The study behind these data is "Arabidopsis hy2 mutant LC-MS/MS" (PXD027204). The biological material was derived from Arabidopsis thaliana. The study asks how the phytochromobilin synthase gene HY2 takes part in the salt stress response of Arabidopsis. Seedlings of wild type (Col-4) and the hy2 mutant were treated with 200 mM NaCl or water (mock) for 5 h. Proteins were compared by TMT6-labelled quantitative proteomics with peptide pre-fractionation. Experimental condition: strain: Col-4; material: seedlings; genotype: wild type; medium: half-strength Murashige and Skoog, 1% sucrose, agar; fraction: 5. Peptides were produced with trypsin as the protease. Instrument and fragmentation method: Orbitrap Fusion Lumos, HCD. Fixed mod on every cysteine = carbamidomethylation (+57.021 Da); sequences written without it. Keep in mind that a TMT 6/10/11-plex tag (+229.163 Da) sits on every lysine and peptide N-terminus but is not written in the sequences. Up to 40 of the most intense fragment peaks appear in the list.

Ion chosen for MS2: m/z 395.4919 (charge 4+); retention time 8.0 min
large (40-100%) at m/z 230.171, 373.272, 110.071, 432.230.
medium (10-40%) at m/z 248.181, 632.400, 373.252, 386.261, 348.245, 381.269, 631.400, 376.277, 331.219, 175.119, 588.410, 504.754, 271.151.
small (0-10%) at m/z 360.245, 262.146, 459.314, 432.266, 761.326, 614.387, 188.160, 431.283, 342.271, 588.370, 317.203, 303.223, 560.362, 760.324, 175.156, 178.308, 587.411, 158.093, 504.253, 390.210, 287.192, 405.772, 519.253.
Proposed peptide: GKGHNNHK (highly likely)
PTMs: only the fixed ones; Formula: C60[13C]12H118N19[15N]3O17; Explained intensity: 27%; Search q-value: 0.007
What each peak is:
mz,ion
110.071,immonium H
230.171,tag ion
287.192,b1+
376.277,y1+